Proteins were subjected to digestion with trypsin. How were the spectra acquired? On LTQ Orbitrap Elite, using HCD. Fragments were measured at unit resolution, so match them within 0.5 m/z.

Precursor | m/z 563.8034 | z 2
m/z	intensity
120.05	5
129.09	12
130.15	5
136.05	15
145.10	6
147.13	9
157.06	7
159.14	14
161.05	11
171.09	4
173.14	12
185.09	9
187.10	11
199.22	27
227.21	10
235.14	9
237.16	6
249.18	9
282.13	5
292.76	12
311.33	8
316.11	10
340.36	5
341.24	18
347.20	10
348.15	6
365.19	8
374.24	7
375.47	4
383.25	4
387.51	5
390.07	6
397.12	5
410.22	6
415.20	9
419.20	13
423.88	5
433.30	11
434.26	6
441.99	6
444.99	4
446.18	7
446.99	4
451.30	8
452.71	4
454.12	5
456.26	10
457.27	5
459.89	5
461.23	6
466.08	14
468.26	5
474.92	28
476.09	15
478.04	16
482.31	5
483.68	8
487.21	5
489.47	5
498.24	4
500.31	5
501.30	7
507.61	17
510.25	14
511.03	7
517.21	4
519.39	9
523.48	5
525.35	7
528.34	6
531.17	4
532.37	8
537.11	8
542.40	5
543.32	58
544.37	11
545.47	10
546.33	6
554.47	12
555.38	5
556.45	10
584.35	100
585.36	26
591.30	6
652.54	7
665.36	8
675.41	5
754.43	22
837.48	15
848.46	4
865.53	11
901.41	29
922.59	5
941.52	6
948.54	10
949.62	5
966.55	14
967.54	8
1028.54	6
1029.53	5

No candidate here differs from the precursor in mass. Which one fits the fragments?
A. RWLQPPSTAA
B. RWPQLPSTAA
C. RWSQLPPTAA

Choice A (RWLQPPSTAA). The matched b and y ions number 12 for A, 9 for B and 7 for C.

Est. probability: 0.99
Fragment annotation:
129.09 a1
159.14 imm(W)
161.05 y2
446.18 y5
456.26 b3
525.35 y6-H2O
543.32 y6
544.37 y6 13C
556.45 a4
584.35 b4
585.36 b4 13C
848.46 b7-NH3
865.53 b7
948.54 b8-H2O
966.55 b8
967.54 b8 13C